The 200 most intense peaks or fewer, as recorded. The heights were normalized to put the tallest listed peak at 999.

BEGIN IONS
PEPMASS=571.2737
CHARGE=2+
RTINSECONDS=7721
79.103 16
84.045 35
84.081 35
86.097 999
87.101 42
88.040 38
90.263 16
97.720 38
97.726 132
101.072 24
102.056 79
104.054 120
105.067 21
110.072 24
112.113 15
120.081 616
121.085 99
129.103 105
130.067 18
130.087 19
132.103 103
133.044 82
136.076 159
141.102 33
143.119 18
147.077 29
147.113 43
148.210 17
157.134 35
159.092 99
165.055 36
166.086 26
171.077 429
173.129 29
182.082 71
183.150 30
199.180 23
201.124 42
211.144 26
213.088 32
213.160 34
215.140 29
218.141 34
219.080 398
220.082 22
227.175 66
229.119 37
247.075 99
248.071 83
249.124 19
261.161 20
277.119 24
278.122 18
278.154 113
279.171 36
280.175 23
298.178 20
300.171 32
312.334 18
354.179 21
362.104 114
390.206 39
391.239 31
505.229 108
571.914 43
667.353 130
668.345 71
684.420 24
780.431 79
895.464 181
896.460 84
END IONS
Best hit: DMDLFEIMK (prob. 99%)
Precursor mass error: +11.7 ppm
Bonds covered: 6 of 8
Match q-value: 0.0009
Organism: Nematostella vectensis
Residues whose order the peaks leave open: D1-M2, F5-E6
Explained peaks:
84.045 imm(E-H2O)
84.081 imm(K-NH3)
86.097 imm(L/I)
87.101 imm(L/I) isotope
88.040 a1
102.056 imm(E)
104.054 imm(M)
120.081 imm(F)
121.085 imm(F) isotope
129.103 y1-H2O
130.087 y1-NH3
147.113 y1
201.124 int DL-CO
219.080 a2
220.082 a2 isotope
229.119 int DL
247.075 b2
249.124 int FE-CO
261.161 int LF
277.119 int FE
278.154 y2
362.104 b3
390.206 int LFE
391.239 y3
505.229 int DLFE
667.353 y5
780.431 y6
895.464 y7
896.460 y7 isotope

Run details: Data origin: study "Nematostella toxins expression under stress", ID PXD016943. Organism(s): Nematostella vectensis. Experimental condition: material: whole polyps (3 females pooled); strain: North Carolina population; treatment: control (20 °C, normal conditions). Digestion was done with trypsin. Setup: Q Exactive, HCD.